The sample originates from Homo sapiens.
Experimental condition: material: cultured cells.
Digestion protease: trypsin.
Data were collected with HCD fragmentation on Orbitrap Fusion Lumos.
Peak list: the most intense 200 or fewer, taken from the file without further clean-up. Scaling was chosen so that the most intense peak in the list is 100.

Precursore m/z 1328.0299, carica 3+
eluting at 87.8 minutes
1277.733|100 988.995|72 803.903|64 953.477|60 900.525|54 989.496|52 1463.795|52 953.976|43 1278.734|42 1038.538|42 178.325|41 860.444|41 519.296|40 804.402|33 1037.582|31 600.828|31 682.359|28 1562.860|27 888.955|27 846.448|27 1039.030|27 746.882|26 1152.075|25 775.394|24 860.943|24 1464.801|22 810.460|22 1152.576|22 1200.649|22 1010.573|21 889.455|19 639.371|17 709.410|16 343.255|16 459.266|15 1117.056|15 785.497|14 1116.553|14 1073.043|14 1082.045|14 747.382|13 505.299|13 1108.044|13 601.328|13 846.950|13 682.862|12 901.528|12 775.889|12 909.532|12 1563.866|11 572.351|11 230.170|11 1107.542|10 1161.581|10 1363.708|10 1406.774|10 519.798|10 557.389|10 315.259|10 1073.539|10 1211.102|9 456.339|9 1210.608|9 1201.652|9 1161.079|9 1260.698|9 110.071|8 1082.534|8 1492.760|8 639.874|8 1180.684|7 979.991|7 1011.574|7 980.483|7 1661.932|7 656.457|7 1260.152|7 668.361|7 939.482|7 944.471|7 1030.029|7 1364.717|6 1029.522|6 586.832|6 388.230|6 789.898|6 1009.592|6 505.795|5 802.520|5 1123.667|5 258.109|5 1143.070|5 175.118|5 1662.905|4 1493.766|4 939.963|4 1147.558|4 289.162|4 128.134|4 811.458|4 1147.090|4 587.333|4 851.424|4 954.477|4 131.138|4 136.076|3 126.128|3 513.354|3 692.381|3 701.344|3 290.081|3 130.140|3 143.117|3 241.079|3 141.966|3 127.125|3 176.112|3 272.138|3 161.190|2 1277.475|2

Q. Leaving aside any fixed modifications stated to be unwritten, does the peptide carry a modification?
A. Reportable modification: yes; a TMT 6/10/11-plex tag on the N-terminus.

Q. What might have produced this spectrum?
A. (tmt)-ILTVEDHYYEGGIGEAVSSAVVGEPGITVTHLAVNR, probability 99%

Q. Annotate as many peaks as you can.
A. immonium H (110.071), tag reporter (126.128), tag reporter (127.125), tag reporter (128.134), tag reporter (130.140), tag reporter (131.138), immonium Y (136.076), y1 (175.118), intact tag (230.170), int(GEA) (258.109), y2-NH3 (272.138), y2 (289.162), a1 (315.259), b1 (343.255), y3 (388.230), b2 (456.339), y4 (459.266), b7^2 (519.296), b7^2+i (519.798), b3 (557.389), y5 (572.351), b8^2 (600.828), b8^2+i (601.328), y12^2 (639.371), y12^2+i (639.874), b4 (656.457), b9^2 (682.359), b9^2+i (682.862), y6-NH3 (692.381), y6 (709.410), b10^2 (746.882), b10^2+i (747.382), b11^2 (775.394), b11^2+i (775.889), b5 (785.497), b12^2 (803.903), b12^2+i (804.402), y7 (810.460), y7+i (811.458), b13^2 (860.444), b13^2+i (860.943), b14^2 (888.955), b14^2+i (889.455), b6 (900.525), b6+i (901.528), y8 (909.532), b15-H2O^2 (944.471), b15^2 (953.477), b15^2+i (953.976), b15^2+2i (954.477), b16-H2O^2 (979.991), b16^2 (988.995), b16^2+i (989.496), a7 (1009.592), y9 (1010.573), y9+i (1011.574), b17-H2O^2 (1029.522), b17-H2O^2+i (1030.029), b7 (1037.582), b17^2 (1038.538), b17^2+i (1039.030), b18-H2O^2 (1073.043), b18-H2O^2+i (1073.539), b18^2 (1082.045), b19-H2O^2 (1116.553), b19-H2O^2+i (1117.056), y10 (1123.667), b20-H2O^2 (1152.075), b20-H2O^2+i (1152.576), b20^2 (1161.079), b20^2+i (1161.581), y11 (1180.684), b8 (1200.649), b8+i (1201.652), b21^2 (1210.608), b21^2+i (1211.102), b22^2 (1260.152), y12-NH3 (1260.698), y12 (1277.733), y12+i (1278.734), b9 (1363.708), b9+i (1364.717), y13 (1406.774), y14 (1463.795), y14+i (1464.801), b10 (1492.760), b10+i (1493.766), y15 (1562.860), y15+i (1563.866), y16 (1661.932)